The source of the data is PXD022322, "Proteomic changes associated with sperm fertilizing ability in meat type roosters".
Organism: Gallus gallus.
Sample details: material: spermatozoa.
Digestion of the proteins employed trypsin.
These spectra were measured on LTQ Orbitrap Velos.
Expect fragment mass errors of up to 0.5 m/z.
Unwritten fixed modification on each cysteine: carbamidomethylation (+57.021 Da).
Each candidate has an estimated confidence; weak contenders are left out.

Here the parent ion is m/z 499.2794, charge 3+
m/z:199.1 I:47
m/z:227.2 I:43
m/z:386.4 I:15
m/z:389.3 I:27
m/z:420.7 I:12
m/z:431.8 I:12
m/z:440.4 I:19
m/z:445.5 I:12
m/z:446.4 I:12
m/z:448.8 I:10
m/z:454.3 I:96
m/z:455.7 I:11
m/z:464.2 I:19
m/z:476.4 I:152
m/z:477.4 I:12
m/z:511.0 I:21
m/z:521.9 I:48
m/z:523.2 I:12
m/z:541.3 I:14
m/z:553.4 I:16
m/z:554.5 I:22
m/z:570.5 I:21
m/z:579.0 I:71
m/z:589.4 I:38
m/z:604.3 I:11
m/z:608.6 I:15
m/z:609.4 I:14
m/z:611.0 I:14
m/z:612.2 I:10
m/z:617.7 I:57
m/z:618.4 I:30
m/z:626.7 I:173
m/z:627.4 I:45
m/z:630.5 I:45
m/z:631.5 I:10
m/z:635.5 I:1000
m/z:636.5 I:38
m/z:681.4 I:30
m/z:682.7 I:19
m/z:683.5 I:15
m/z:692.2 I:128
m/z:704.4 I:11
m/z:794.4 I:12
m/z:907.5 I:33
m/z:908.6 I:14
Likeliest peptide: LLLNHSNDLSTIR
Reliability: 0.99
Modifications: none | Calculated monoisotopic mass: 1494.8154 Da | Bonds covered: 8 of 12 | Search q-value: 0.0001 | Source protein: Sperm acrosome associated 9 (SPACA9, A0A8V1AHR8) | Species: Gallus gallus | Precursor neutral mass: 1494.816 Da | Stretches of unproven order: H5-N7, T11-R13
Marked peaks: y11(2+) at 635.5 | y11-18(2+) or y11-17(2+) at 626.7 | y4 at 476.4 | y12(2+) at 692.2 | b4 at 454.3 | y10(2+) at 579.0 | y9(2+) at 521.9 | a2 at 199.1 | b2 at 227.2 | y5 at 589.4 | b8 at 907.5 | y3 at 389.3 | b10(2+) at 554.5 | b9(2+) at 511.0 | b8 13C at 908.6 | y4 13C at 477.4 | y6 at 704.4